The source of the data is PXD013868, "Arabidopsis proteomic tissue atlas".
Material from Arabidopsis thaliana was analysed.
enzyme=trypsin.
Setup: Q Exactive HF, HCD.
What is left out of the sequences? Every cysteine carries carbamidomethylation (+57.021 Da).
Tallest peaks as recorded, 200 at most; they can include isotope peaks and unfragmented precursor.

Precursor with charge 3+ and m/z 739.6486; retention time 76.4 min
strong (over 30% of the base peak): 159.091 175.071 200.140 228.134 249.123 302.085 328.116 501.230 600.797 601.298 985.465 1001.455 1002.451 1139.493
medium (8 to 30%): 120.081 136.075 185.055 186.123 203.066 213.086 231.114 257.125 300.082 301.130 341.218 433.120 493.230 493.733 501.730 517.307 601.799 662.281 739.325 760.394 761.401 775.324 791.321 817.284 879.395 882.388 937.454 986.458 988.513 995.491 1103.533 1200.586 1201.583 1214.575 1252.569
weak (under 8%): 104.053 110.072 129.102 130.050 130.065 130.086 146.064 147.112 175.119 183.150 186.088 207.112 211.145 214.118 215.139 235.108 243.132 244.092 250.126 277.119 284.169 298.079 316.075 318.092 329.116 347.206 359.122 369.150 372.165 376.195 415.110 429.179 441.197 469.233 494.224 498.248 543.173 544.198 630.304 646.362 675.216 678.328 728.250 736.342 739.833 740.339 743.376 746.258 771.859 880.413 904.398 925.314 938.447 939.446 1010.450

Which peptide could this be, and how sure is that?
DSDDQNAAWNVPLEACM[Oxidation]HK
Posterior probability: 0.99

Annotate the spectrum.
ion	m/z
imm. M	104.053
imm. H	110.072
y1-H2O	129.102
y1-NH3	130.086
y1	147.112
imm. W	159.091
a2	175.071
b2-H2O	185.055
b2	203.066
internal-NAA	257.125
y2	284.169
b3-H2O	300.082
b3	318.092
internal-AWN	372.165
b4-H2O	415.110
b4	433.120
y8-CH4SO^2	469.233
y8^2	501.230
y8^2+i	501.730
b5-H2O	543.173
y5	662.281
b6	675.216
b7-H2O	728.250
y12^2	736.342
b7	746.258
y13^2	771.859
y6	791.321
b8	817.284
y7	904.398
y8-CH4SO	937.454
y8	1001.455
y8+i	1002.451
y10	1214.575

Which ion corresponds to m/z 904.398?
m/z 904.398 = y7; the last 7 residues (LEACMHK), charge 1+.

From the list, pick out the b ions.
b2, b3, b4, b6, b7 and b8.

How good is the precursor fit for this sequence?
Since the calculated m/z is 739.6494, the error works out to -1.0 ppm.